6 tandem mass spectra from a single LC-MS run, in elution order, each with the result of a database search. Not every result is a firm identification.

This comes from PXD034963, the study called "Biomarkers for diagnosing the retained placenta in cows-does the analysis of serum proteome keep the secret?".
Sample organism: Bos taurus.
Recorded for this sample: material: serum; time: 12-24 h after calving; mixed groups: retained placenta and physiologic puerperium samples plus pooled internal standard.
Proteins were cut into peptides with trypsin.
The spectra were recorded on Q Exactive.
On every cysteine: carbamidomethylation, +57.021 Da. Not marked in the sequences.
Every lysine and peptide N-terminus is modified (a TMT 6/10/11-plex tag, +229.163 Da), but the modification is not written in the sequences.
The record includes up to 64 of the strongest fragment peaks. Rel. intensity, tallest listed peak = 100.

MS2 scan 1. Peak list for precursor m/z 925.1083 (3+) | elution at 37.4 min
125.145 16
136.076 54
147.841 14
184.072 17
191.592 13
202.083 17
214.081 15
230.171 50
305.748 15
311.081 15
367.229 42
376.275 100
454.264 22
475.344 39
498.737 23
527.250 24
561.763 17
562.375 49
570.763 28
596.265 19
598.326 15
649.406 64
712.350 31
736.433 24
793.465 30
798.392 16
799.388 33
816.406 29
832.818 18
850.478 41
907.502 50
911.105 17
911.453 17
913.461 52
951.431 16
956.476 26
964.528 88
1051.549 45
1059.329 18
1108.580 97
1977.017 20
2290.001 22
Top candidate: HSSGGGSRGGSSSGGGYGSGGGGSSSVK at M+1
Match probability: 90%
Modifications: only the fixed ones
Monoisotopic mass: 2771.3225 Da
Matched intensity: 66%
Annotation:
136.076: imm(Y)
184.072: int SGG-H2O
202.083: int SGG
230.171: tag ion
367.229: b1
376.275: y1
454.264: b2
475.344: y2
562.375: y3
649.406: y4
712.350: b6
736.433: y5
793.465: y6
799.388: b7
850.478: y7
907.502: y8
964.528: y9
1051.549: y10
1108.580: y11

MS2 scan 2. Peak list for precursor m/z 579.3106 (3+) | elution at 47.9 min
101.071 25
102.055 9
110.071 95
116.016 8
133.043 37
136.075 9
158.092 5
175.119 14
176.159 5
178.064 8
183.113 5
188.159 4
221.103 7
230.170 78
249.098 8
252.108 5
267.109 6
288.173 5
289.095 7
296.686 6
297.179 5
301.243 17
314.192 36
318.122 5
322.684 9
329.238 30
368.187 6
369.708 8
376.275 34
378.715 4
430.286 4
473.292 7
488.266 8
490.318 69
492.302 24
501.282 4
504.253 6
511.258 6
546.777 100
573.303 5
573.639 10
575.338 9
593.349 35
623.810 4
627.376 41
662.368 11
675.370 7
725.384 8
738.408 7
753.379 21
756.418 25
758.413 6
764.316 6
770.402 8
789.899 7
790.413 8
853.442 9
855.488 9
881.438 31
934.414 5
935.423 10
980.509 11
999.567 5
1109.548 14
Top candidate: VYTCQVEHNK
Match probability: 99%
Modifications: only the fixed ones
Monoisotopic mass: 1734.9129 Da
Matched intensity: 72%
Annotation:
101.071: imm(Q)
102.055: imm(E)
110.071: imm(H)
133.043: imm(C(cam))
136.075: imm(Y)
230.170: tag ion
249.098: int EH-H2O
252.108: int HN
267.109: int EH
289.095: int CQ
301.243: a1
314.192: y3(2+)
329.238: b1
369.708: y4-H2O(2+)
376.275: y1
378.715: y4(2+)
473.292: y2-NH3
490.318: y2
492.302: b2
573.303: precursor-H2O(3+)
573.639: precursor-NH3(3+)
575.338: b3-H2O
593.349: b3
623.810: b8(2+)
627.376: y3
725.384: a4
738.408: y4-H2O
753.379: b4
756.418: y4
853.442: a5
855.488: y5
881.438: b5
980.509: b6
1109.548: b7

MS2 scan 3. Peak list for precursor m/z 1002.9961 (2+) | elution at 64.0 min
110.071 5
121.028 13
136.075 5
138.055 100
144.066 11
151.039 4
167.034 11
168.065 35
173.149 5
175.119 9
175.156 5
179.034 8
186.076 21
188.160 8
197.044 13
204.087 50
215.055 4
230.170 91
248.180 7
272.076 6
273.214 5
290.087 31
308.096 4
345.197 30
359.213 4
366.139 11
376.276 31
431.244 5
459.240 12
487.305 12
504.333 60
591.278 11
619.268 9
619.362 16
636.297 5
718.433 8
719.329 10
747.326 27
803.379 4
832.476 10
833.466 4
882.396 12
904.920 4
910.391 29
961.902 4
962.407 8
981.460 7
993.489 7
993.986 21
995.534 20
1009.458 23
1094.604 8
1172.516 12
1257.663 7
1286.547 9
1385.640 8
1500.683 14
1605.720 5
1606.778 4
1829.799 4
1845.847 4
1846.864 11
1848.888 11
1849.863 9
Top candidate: DNCQYVYNVDQK at M+1
Match probability: 99%
Modifications: only the fixed ones
Monoisotopic mass: 2002.9824 Da
Matched intensity: 53%
Annotation:
136.075: imm(Y)
230.170: tag ion
345.197: b1
376.276: y1
431.244: a2
459.240: b2
487.305: y2-NH3
504.333: y2
591.278: a3
619.268: b3
619.362: y3
718.433: y4
719.329: a4
747.326: b4
832.476: y5
882.396: a5
910.391: b5
981.460: a6
993.489: precursor-H2O(2+)
993.986: precursor-NH3(2+)
995.534: y6
1009.458: b6
1094.604: y7
1172.516: b7
1257.663: y8
1286.547: b8
1385.640: b9
1500.683: b10

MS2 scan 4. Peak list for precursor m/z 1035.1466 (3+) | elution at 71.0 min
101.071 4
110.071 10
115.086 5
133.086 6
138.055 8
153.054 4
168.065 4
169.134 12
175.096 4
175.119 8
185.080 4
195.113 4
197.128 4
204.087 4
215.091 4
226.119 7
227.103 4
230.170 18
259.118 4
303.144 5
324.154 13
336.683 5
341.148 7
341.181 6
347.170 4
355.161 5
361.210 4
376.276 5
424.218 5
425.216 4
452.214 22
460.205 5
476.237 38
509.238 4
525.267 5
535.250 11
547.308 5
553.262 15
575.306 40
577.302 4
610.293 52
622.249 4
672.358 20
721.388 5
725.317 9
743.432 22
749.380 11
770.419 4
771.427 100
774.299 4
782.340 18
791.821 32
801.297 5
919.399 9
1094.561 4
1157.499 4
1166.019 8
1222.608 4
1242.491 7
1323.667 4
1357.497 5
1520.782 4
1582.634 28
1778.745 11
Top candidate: MDVPVPPEQTPVPQDCYHGN[Deamidated]GQSYR at M+2
Match probability: 90%
Modifications: deamidation on N20
Monoisotopic mass: 3100.4222 Da
Matched intensity: 80%
Annotation:
101.071: imm(Q)
110.071: imm(H)
169.134: int VP-CO
175.119: y1
195.113: int PP
197.128: int VP
226.119: int PQ
227.103: int PE
230.170: tag ion
324.154: int PPE
341.148: int PQD
355.161: int PEQ
361.210: b1
425.216: y3
452.214: int PPEQ
460.205: y8(2+)
476.237: b2
547.308: a3
553.262: int PPEQT
575.306: b3
610.293: y5
672.358: b4
725.317: y6
743.432: a5
771.427: b5
782.340: y7
791.821: y13(2+)
801.297: int PQDCYH
919.399: y8
1094.561: b8
1157.499: y20-NH3(2+)
1166.019: y20(2+)
1242.491: y10
1323.667: b10
1582.634: y13
1778.745: y15

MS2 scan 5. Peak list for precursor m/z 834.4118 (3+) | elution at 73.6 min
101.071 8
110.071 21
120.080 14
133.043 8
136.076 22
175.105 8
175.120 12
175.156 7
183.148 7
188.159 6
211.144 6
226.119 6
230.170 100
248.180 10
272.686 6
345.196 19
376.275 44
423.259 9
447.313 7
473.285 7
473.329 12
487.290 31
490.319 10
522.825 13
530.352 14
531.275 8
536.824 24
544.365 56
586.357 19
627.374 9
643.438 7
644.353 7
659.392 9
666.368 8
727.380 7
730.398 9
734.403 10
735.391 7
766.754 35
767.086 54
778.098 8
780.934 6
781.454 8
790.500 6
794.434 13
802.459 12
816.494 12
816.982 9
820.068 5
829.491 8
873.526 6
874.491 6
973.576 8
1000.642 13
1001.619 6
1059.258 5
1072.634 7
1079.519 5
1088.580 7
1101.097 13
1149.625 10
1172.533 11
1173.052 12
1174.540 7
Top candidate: DWLSQNVYTCQVEHNK and a sodium ion in place of a proton (+21.982 Da), position not fixed by the fragments
Match probability: 35%
Annotation:
101.071: imm(Q)
110.071: imm(H)
133.043: imm(C(cam))
136.076: imm(Y)
230.170: tag ion
345.196: b1
376.275: y1
473.285: y2-NH3
490.319: y2
531.275: b2
627.374: y3
644.353: b3

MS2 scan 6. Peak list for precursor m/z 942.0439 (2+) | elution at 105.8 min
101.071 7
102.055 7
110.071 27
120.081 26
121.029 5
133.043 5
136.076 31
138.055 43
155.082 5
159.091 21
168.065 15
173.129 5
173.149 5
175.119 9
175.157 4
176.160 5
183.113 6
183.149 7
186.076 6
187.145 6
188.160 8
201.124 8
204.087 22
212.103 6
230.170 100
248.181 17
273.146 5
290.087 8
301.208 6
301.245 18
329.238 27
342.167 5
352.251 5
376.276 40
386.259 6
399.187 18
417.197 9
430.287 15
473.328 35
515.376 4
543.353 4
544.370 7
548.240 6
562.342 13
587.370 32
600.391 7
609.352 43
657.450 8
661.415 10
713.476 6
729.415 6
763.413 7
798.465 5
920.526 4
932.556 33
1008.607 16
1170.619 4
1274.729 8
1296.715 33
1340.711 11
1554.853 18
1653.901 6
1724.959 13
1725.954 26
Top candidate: VTIGLLFWDGPGK and a sodium ion in place of a proton (+21.982 Da), position not fixed by the fragments
Match probability: 85%
Annotation:
120.081: imm(F)
159.091: imm(W)
212.103: int GPG
230.170: tag ion
301.245: a1
329.238: b1
376.276: y1
430.287: b2
515.376: a3
587.370: y4
600.391: b4
713.476: b5
1170.619: y8
1296.715: b9
1340.711: y10
1554.853: y12